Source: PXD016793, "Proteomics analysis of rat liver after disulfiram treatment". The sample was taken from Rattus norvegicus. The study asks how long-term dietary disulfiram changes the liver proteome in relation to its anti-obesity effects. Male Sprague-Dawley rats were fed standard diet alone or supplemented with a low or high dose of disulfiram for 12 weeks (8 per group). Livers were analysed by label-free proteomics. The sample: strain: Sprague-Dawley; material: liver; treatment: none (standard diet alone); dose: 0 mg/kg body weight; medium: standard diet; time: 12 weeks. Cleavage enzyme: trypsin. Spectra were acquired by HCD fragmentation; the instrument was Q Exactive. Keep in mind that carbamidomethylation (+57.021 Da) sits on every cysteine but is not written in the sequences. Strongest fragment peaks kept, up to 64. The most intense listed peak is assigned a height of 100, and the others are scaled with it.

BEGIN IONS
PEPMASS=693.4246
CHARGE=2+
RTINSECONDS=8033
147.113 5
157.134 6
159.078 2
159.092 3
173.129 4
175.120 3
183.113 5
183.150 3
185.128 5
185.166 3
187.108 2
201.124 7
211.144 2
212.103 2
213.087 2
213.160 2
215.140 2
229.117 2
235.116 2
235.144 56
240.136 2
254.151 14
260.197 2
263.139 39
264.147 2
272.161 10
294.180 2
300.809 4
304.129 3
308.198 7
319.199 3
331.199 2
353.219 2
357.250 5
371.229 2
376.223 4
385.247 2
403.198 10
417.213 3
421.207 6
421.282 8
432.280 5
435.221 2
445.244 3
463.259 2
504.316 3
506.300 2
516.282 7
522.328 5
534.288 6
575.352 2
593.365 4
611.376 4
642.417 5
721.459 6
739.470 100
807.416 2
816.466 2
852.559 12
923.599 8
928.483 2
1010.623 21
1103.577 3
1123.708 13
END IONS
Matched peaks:
147.113,y1
157.134,internal-AI-CO
159.078,internal-SA
183.150,internal-IP-CO
185.128,internal-AI
185.166,internal-VI-CO
201.124,y2-NH3
211.144,internal-IP
213.160,internal-VI
215.140,internal-LT
235.144,a2
254.151,internal-ISA-H2O
263.139,b2
272.161,internal-ISA
308.198,internal-IPP
319.199,y3
371.229,internal-VISA
376.223,b3
385.247,internal-ISAI
421.282,internal-IPPI
432.280,y4
445.244,b4-H2O
463.259,b4
506.300,a5
516.282,b5-H2O
522.328,internal-PPILT
534.288,b5
593.365,internal-PPILTA
642.417,y6
721.459,y7-H2O
739.470,y7
852.559,y8
923.599,y9
1010.623,y10
1123.708,y11
Putative IDs: {"YVISAIPPILTAK": 0.99}
Formula: C67H112N14O17 | Precursor error: +1.2 ppm | Share of listed intensity explained: 81% | Cleavages seen: 9 of 12 | Source protein: Amine oxidase [flavin-containing] A (Maoa, P21396) | Protein positions: 268-280 | Order taken from the database: Y1-V2, P8-I9, T11-A12